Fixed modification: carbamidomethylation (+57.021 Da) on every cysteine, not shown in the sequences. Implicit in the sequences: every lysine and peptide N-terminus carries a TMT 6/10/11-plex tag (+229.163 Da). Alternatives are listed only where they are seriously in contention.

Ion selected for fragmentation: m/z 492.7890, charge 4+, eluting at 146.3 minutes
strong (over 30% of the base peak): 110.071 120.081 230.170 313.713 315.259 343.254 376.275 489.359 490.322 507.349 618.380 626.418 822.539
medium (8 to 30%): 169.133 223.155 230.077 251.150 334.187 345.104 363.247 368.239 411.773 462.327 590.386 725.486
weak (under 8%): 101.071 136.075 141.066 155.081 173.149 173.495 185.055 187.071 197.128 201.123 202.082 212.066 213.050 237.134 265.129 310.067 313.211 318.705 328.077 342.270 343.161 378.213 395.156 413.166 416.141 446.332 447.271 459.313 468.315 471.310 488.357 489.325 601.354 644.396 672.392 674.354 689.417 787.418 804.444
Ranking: {"IFQADNDLPVHLK": "95%"}
Modifications: only the fixed ones
Calculated mass: 1967.1246 Da
Error: +1.2 ppm
Matched intensity: 85%
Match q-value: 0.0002
Precursor neutral mass: 1967.127 Da
Order not shown by the fragments: N6-D7
Fragment annotation:
101.071	immonium Q
110.071	immonium H
120.081	immonium F
169.133	int(PV-CO)
187.071	int(AD)
197.128	int(PV)
202.082	int(DN-CO)
223.155	int(HL-CO)
230.077	int(DN)
230.170	whole tag
237.134	int(VH)
251.150	int(HL)
313.713	y3++
315.259	a1+
334.187	int(PVH)
343.161	int(NDL)
343.254	b1+
345.104	int(DND)
363.247	y4++
376.275	y1+
411.773	y5++
416.141	int(ADND)
447.271	int(LPVH)
462.327	a2+
468.315	y6++
489.359	y2+
490.322	b2+
590.386	a3+
601.354	b3-NH3+
618.380	b3+
626.418	y3+
672.392	b4-NH3+
689.417	b4+
725.486	y4+
787.418	b5-NH3+
804.444	b5+
822.539	y5+

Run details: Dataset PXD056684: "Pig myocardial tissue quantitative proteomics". In terms of species, the sample is from Sus scrofa domesticus. The sample: strain: Large White; material: myocardial tissue. The protease here was trypsin. The instrument in this experiment was Orbitrap Fusion; ions were fragmented by HCD.